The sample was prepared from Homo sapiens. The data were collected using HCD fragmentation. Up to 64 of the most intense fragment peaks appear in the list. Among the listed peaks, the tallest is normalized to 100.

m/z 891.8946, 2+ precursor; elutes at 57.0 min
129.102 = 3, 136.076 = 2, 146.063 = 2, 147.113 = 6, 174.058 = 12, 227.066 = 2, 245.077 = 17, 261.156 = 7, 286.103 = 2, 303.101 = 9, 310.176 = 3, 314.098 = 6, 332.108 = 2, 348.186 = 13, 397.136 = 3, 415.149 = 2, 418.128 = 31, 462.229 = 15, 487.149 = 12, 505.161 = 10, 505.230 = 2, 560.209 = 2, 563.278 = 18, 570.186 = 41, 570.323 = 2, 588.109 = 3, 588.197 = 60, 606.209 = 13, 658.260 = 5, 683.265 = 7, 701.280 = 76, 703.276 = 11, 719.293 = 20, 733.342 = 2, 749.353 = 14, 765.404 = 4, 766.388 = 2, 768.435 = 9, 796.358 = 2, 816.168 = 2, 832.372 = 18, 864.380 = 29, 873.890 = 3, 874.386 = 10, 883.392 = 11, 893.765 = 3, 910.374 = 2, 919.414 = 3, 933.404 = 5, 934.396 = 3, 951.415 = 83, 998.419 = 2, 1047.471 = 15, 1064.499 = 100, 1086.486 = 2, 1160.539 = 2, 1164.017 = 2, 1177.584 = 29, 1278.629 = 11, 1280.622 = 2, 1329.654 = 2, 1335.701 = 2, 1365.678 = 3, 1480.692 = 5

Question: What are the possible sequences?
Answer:
1) (+42.01)-MEDSTILSDWTNSNK	0.99

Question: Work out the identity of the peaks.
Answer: y(1)-H2O 129.102, a(1) 146.063, y(1) 147.113, b(1) 174.058, int(ED-H2O) 227.066, int(ED) 245.077, y(2) 261.156, b(2) 303.101, int(EDS-H2O) 314.098, int(EDS) 332.108, y(3) 348.186, b(3) 418.128, y(4) 462.229, b(4)-H2O 487.149, b(4) 505.161, y(5) 563.278, b(5)-H2O 588.197, b(5) 606.209, b(6)-H2O 701.280, b(6) 719.293, y(6) 749.353, y(14)-H2O 2+ 796.358, b(7) 832.372, y(7) 864.380, precursor-NH3 2+ 883.392, b(8) 919.414, y(8)-H2O 933.404, y(8)-NH3 934.396, y(8) 951.415, y(9)-NH3 1047.471, y(9) 1064.499, y(10) 1177.584, y(11) 1278.629, y(12) 1365.678, y(13) 1480.692

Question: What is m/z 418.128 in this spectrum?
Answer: m/z 418.128 = b(3); the first 3 residues (MED), charge 1+.